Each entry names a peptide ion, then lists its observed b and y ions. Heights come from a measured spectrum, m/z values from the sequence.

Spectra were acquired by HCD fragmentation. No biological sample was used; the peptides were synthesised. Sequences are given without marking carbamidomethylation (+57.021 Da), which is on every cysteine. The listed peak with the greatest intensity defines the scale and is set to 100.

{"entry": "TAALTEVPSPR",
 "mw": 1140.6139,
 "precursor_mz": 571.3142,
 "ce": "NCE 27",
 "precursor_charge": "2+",
 "mz_values": [173.092, 244.129, 272.172, 357.213, 359.204, 393.211, 449.753, 456.257, 458.261, 555.325, 587.304, 684.367, 686.372, 785.415, 898.499, 969.536],
 "intensity_values": [39, 65, 2, 13, 3, 2, 2, 65, 5, 33, 5, 40, 3, 100, 36, 40],
 "annotation": ["b2", "b3", "y2", "b4", "y3", "y7 2+", "y8 2+", "y4", "b5", "y5", "b6", "y6", "b7", "y7", "y8", "y9"]}

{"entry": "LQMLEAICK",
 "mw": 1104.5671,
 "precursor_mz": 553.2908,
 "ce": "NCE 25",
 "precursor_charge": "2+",
 "mz_values": [147.113, 242.150, 307.143, 373.190, 420.228, 491.265, 496.749, 620.307, 733.391, 864.432, 992.490],
 "intensity_values": [4, 51, 9, 9, 4, 8, 8, 16, 24, 100, 5],
 "annotation": ["y1", "b2", "y2", "b3", "y3", "y4", "y8 2+", "y5", "y6", "y7", "y8"]}

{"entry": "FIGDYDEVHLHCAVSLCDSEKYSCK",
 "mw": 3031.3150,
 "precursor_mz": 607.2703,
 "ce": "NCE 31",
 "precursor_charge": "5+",
 "mz_values": [147.113, 229.116, 261.160, 307.143, 318.181, 343.171, 394.175, 451.208, 508.721, 557.239, 588.737, 615.264, 645.279, 652.959, 685.334, 688.795, 698.645, 731.668, 738.329, 773.847, 774.682, 813.024, 814.376, 853.863, 867.379, 901.408, 922.392, 924.728, 962.423, 978.934, 1016.435, 1047.464, 1066.464, 1176.466, 1289.550, 1376.582],
 "intensity_values": [78, 19, 66, 44, 14, 10, 43, 33, 10, 63, 57, 20, 27, 18, 52, 100, 61, 38, 56, 32, 42, 99, 45, 24, 56, 35, 31, 17, 12, 13, 43, 14, 13, 47, 14, 25],
 "annotation": ["y1", "y5 3+", "b2", "y2", "b3", "y5 2+", "y3", "y7 2+", "y8 2+", "y4", "y9 2+", "y15 3+", "y10 2+", "y16 3+", "y5", "y11 2+", "y17 3+", "y18 3+", "y12 2+", "y13 2+", "y19 3+", "y20 3+", "y6", "y14 2+", "y21 3+", "y7", "y15 2+", "y23 3+", "y24 3+", "y16 2+", "y8", "y17 2+", "b18 2+", "y9", "y10", "y11"]}

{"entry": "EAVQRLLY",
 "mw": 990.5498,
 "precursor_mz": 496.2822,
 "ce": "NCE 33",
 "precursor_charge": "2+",
 "mz_values": [182.081, 201.087, 292.661, 295.165, 300.155, 349.203, 396.242, 564.350, 584.315, 692.409, 697.399, 791.477, 810.483, 862.515],
 "intensity_values": [85, 33, 4, 16, 2, 2, 2, 40, 24, 100, 28, 72, 21, 11],
 "annotation": ["y1", "b2", "b5 2+", "y2", "b3", "b6 2+", "y6 2+", "y4", "b5", "y5", "b6", "y6", "b7", "y7"]}

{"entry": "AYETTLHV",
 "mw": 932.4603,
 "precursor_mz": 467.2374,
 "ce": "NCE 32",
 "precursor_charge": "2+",
 "mz_values": [118.086, 235.108, 255.145, 364.150, 368.229, 469.277, 570.325, 699.367, 862.430],
 "intensity_values": [16, 32, 100, 2, 18, 14, 37, 49, 5],
 "annotation": ["y1", "b2", "y2", "b3", "y3", "y4", "y5", "y6", "y7"]}

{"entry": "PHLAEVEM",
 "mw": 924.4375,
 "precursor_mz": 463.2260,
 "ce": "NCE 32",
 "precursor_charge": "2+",
 "mz_values": [150.058, 235.119, 274.645, 279.101, 348.203, 419.240, 548.283, 647.351, 776.394],
 "intensity_values": [100, 82, 4, 4, 23, 21, 79, 41, 12],
 "annotation": ["y1", "b2", "b5 2+", "y2", "b3", "b4", "b5", "b6", "b7"]}

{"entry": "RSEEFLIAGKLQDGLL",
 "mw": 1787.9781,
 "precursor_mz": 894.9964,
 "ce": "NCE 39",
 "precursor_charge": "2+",
 "mz_values": [132.102, 244.140, 245.186, 373.183, 502.226, 622.854, 649.294, 686.883, 744.396, 762.378, 875.462, 946.499, 1003.521, 1131.616, 1244.700, 1372.758],
 "intensity_values": [5, 6, 4, 21, 45, 28, 41, 7, 6, 100, 81, 55, 77, 51, 9, 3],
 "annotation": ["y1", "b2", "y2", "b3", "b4", "b11 2+", "b5", "b12 2+", "b13 2+", "b6", "b7", "b8", "b9", "b10", "b11", "b12"]}

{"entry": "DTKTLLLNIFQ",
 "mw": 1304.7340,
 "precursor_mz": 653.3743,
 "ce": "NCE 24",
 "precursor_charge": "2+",
 "mz_values": [147.076, 217.082, 294.145, 345.177, 393.242, 407.229, 446.225, 450.263, 506.806, 521.272, 559.309, 580.340, 634.356, 672.393, 747.440, 785.477, 860.524, 899.520, 961.572, 1012.604, 1089.667, 1159.672],
 "intensity_values": [50, 4, 100, 4, 2, 12, 7, 31, 75, 35, 18, 35, 19, 45, 9, 70, 3, 62, 2, 96, 3, 29],
 "annotation": ["y1", "b2", "y2", "b3", "b7 2+", "y3", "b4", "b8 2+", "b9 2+", "y4", "b5", "b10 2+", "y5", "b6", "y6", "b7", "y7", "b8", "y8", "b9", "y9", "b10"]}

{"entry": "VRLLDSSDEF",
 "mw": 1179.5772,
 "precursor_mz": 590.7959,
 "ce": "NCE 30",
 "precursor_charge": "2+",
 "mz_values": [166.086, 256.177, 295.129, 342.706, 369.261, 443.735, 482.345, 597.372, 684.404, 771.436, 886.463, 1015.505],
 "intensity_values": [87, 7, 4, 4, 3, 9, 24, 37, 17, 24, 100, 86],
 "annotation": ["y1", "b2", "y2", "b6 2+", "b3", "b8 2+", "b4", "b5", "b6", "b7", "b8", "b9"]}